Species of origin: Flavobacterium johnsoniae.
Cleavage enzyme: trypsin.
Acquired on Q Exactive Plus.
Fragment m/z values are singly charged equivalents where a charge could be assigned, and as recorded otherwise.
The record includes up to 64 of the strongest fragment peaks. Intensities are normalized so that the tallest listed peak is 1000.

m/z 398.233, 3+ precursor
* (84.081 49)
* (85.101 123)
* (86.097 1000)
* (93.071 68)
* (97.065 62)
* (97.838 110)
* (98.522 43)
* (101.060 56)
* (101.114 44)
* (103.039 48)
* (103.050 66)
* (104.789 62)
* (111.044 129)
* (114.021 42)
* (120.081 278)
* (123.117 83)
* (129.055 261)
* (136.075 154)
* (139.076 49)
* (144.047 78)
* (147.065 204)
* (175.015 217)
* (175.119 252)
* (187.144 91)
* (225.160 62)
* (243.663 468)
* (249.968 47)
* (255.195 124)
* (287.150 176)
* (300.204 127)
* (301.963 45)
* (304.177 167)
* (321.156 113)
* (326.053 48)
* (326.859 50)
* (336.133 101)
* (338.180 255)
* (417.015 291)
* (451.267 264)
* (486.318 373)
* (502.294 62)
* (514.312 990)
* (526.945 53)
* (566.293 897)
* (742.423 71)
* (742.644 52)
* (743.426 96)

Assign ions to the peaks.
175.119: y1 +R
338.180: y2 +Y
451.267: y3 +L
566.293: y4 +D
304.177: b2 +FR
514.312: b4 +PL
742.423: b6 +ID
321.156: y2-NH3
287.150: b2-NH3
486.318: a4
86.097: Imm-L/I
120.081: Imm-F
136.075: Imm-Y

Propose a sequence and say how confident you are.
FRPLIDLYR [0.99]

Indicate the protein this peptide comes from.
Probable oxidoreductase, LLM family (SAMN05444388_104266, A0A1M6UST1), residues 206 to 214.

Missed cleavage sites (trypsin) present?
No.